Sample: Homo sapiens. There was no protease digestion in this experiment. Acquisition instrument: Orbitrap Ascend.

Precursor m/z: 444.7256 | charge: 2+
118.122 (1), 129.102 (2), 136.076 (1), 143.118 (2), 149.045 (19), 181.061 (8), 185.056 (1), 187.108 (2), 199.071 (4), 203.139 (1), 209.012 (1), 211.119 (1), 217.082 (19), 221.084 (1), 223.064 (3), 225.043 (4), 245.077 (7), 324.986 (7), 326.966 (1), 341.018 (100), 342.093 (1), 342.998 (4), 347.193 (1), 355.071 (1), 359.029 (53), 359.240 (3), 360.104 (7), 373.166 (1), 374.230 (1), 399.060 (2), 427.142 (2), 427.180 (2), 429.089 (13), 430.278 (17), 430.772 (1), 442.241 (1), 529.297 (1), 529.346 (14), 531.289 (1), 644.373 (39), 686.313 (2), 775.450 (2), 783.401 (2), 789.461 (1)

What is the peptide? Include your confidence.
1. DEDVARAI: 99%

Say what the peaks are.
203.14 (y2), 359.24 (y3), 430.28 (y4), 529.35 (y5), 644.37 (y6), 245.08 (b2), 360.10 (b3), 686.31 (b6), 342.09 (b3-H2O), 217.08 (a2), 442.24 (internal-DVAR)